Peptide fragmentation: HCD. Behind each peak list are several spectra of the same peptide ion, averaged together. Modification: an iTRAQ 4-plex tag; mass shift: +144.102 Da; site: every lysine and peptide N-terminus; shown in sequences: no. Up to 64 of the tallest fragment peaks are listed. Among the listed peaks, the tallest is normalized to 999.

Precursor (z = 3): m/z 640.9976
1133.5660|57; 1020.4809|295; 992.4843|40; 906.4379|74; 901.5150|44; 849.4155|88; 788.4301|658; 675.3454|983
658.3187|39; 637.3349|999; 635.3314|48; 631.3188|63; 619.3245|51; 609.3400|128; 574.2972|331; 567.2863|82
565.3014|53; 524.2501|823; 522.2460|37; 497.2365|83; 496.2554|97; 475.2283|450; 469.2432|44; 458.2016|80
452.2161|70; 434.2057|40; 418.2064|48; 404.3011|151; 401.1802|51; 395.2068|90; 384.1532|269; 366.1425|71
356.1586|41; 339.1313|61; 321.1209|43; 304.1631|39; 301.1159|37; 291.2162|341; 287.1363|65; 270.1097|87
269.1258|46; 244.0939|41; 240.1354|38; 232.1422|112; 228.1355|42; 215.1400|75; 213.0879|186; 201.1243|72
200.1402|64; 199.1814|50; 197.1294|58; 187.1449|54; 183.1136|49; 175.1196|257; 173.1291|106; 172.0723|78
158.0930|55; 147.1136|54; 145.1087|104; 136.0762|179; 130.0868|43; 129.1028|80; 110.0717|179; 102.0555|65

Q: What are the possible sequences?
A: SYELPDGNIITVGNER
P(correct): 99%
Other possibilities: none found

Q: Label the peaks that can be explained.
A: b4 (637.3349) | y6 (675.3454) | b3 (524.2501) | y7 (788.4301) | y4 (475.2283) | y5 (574.2972) | b8 (1020.4809) | internal PDGN (384.1532) | y1 (175.1196) | internal PD (213.0879) | Imm-Y (136.0762) | a4 (609.3400) | b1 (232.1422) | internal TV-CO (173.1291) | tag ion (145.1087) | a3 (496.2554) | b2 (395.2068) | b6 (849.4155) | internal PDG (270.1097) | internal PDGNI (497.2365) | y4-NH3 (458.2016) | internal GN (172.0723) | internal IT (215.1400) | b7 (906.4379) | internal TV (201.1243) | Imm-E (102.0555) | y2-NH3 (287.1363) | internal NI-CO (200.1402) | internal IT-H2O (197.1294) | b9 (1133.5660) | y1-NH3 (158.0930) | internal IT-CO (187.1449) | b4-H2O (619.3245) | y3-NH3 (401.1802) | internal TV-H2O (183.1136) | parent-NH3+++ (635.3314) | y3 (418.2064) | y8 (901.5150) | internal NI (228.1355) | internal NE (244.0939) | a8 (992.4843) | y2 (304.1631) | y6-NH3 (658.3187) | internal GNE (301.1159)

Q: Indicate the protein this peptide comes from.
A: Actin-1 (ACT1, Q8I4X0), residues 240 to 255.

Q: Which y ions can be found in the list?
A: y1, y2, y3, y4, y5, y6, y7 and y8.